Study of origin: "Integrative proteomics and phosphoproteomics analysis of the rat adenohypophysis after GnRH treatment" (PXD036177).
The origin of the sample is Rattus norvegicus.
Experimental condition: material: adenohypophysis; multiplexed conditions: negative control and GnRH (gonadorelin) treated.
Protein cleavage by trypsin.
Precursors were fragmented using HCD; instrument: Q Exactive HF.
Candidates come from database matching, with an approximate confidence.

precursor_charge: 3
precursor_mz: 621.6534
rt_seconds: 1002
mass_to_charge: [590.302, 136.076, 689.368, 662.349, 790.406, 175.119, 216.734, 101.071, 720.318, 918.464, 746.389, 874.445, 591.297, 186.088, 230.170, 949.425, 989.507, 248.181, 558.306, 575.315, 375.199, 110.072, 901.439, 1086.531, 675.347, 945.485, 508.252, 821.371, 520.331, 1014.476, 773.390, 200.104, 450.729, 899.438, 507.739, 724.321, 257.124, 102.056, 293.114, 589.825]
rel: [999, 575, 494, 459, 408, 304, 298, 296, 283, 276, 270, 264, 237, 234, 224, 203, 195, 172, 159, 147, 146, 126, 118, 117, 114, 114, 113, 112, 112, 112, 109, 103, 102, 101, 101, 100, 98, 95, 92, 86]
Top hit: [+229.1629]-SGSEVGQAQQSSIAER
Conf.: 99%
PTMs: a TMT 6/10/11-plex tag on the N-terminus; Chemical formula: C72[13C]4H128N23[15N]O30; Calculated mass: 1861.9333 Da; Explained intensity: 62%; Cleavages seen: 10 of 15; Observed mass: 1861.938 Da
Matched peaks: 101.071: immonium Q; 102.056: immonium E; 175.119: y1; 186.088: internal GQ; 200.104: internal QA; 230.170: whole tag; 257.124: internal QQ; 375.199: y3; 450.729: y8-H2O^2; 575.315: y5; 590.302: b4; 662.349: y6; 689.368: b5; 746.389: b6; 790.406: y7; 874.445: b7; 901.439: y8-NH3; 918.464: y8; 945.485: b8; 989.507: y9